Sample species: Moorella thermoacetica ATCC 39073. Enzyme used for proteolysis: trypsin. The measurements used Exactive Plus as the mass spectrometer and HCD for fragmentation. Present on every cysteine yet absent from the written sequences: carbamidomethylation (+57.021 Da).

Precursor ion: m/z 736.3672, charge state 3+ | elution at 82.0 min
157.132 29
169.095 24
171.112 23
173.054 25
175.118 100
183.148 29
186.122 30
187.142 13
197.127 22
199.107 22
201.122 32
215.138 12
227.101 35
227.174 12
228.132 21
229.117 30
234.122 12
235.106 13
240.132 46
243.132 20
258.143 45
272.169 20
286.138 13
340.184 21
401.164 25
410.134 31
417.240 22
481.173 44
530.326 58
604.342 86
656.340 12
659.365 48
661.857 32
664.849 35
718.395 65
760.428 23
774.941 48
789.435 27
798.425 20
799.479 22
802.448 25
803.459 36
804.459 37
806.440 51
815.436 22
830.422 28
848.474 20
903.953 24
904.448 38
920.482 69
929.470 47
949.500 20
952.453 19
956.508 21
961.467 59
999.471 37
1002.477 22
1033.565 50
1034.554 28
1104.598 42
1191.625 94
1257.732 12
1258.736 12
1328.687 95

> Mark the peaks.
171.112 = int GI, 173.054 = b_2, 175.118 = y_1, 201.122 = int ID-CO, 215.138 = int EI-CO, 227.174 = int IL, 228.132 = int LN, 229.117 = int ID, 243.132 = int EI, 258.143 = a_3, 286.138 = b_3, 401.164 = b_4, 410.134 = int DFM(+15.99), 417.240 = y_3, 481.173 = int DFM(+15.99)A, 530.326 = y_4, 656.340 = y_11-NH3^2, 659.365 = y_5, 664.849 = y_11^2, 798.425 = y_14-CH4SO^2, 806.440 = y_6, 830.422 = y_14^2, 903.953 = y_15^2, 904.448 = y_15^2 M+1, 920.482 = y_7, 929.470 = y_16-CH4SO^2, 952.453 = b_17^2, 961.467 = y_16^2, 1033.565 = y_8, 1104.598 = y_9, 1191.625 = y_10, 1328.687 = y_11

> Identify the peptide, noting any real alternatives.
DGIDFM(+15.99)AIHSALNFEILER (very high)